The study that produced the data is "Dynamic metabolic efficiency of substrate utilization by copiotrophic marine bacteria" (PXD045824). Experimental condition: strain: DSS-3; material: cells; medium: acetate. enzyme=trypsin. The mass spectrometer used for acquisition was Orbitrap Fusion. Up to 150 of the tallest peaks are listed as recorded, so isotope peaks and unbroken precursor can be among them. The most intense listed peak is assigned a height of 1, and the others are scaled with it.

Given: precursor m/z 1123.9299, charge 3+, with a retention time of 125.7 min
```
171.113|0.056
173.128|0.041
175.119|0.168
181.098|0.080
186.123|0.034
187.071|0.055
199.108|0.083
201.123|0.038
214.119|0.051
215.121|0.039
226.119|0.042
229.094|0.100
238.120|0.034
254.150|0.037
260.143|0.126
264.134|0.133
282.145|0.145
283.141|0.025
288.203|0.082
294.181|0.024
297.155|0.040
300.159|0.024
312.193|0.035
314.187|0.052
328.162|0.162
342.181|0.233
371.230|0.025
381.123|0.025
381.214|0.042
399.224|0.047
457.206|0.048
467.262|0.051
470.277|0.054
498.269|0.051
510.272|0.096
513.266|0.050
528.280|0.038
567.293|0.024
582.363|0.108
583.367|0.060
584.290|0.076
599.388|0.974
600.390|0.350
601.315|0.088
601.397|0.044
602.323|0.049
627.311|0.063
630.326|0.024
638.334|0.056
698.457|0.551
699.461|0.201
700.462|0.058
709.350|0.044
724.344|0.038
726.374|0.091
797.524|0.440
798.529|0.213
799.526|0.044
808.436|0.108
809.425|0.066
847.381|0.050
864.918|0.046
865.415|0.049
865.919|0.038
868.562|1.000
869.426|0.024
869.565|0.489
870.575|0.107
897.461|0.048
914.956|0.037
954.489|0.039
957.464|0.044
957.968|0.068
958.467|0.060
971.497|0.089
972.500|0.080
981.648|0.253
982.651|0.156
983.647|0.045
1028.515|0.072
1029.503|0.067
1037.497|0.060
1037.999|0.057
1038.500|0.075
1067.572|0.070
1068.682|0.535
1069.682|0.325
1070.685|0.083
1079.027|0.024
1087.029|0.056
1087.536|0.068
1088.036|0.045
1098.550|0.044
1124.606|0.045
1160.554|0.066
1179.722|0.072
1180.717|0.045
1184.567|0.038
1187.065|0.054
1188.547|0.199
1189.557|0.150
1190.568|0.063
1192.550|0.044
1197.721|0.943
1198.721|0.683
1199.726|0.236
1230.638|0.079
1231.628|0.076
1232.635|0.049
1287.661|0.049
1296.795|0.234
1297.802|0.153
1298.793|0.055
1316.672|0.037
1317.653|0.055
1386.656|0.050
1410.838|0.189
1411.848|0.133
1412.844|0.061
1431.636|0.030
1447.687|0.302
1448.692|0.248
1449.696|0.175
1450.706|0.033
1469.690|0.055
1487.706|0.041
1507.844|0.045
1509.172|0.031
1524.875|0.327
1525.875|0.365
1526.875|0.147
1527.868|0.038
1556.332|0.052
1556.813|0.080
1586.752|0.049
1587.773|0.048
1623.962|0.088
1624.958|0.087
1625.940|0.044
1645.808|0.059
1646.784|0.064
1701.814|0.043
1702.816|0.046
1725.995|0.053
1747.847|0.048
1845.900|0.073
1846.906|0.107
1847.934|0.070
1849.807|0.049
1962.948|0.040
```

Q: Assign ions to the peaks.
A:
175.119  y1 +R
288.203  y2 +L
599.388  y5 +PTI
698.457  y6 +V
797.524  y7 +V
868.562  y8 +A
981.648  y9 +I
1068.682  y10 +S
1197.721  y11 +E
1296.795  y12 +V
1410.838  y13 +N
1524.875  y14 +N
1623.962  y15 +V
260.143  b2 +MK
601.315  b5 +PPF
897.461  b9
954.489  b10 +G
1067.572  b11 +L
1230.638  b12 +Y
1287.661  b13 +G
1447.687  b14 +C[+57.0215]
724.344  b14^2+
1645.808  b16 +PT
1845.900  b18 +TV
1037.497  b20^2+ +NN
1087.029  b21^2+ +V
582.363  y5-NH3
1179.722  y11-H2O
1507.844  y14-NH3
584.290  b5-NH3
864.918  b17-H2O^2+
171.113  int(GL)
173.128  int(TV-CO)
181.098  int(PT-H2O)
186.123  int(VN-CO)
199.108  int(PT)
201.123  int(TV)
214.119  int(VN)
226.119  int(PAG)
229.094  int(NN)
294.181  int(PTI-H2O)
297.155  int(PAGA)
312.193  int(PTI)
328.162  int(VNN)
342.181  int(PPF)
371.230  int(SIAV)
381.123  int(YGC[+57.0215])
399.224  int(PTTV)
457.206  int(NNVE)
467.262  int(PAGAGL)
470.277  int(KPPF)
510.272  int(PPFPA)
513.266  int(PTTVN)
567.293  int(PPFPAG)
627.311  int(PTTVNN)
583.367  y5-NH3 isotope
600.390  y5 isotope
601.397  y5 2nd isotope
602.323  b5 isotope
699.461  y6 isotope
700.462  y6 2nd isotope
798.529  y7 isotope
799.526  y7 2nd isotope
865.415  b17-H2O^2+ isotope
865.919  b17-H2O^2+ 2nd isotope
869.565  y8 isotope
870.575  y8 2nd isotope
982.651  y9 isotope
983.647  y9 2nd isotope
1037.999  b20^2+ isotope
1038.500  b20^2+ 2nd isotope
1069.682  y10 isotope
1070.685  y10 2nd isotope
1087.536  b21^2+ isotope
1088.036  b21^2+ 2nd isotope
1180.717  y11-H2O isotope
1198.721  y11 isotope
1199.726  y11 2nd isotope
1297.802  y12 isotope
1411.848  y13 isotope
1412.844  y13 2nd isotope
1448.692  b14 isotope
1449.696  b14 2nd isotope
1450.706  b14 3rd isotope
1525.875  y14 isotope
1526.875  y14 2nd isotope
1527.868  y14 3rd isotope
1624.958  y15 isotope
1846.906  b18 isotope

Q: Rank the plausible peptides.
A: MKPPFPAGAGLYGC[+57.0215]PTTVNNVESIAVVPTILR
Certainty: 99%

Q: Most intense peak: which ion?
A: m/z 868.562 is assigned as y8, that is, the last 8 residues (AVVPTILR), charge 1+.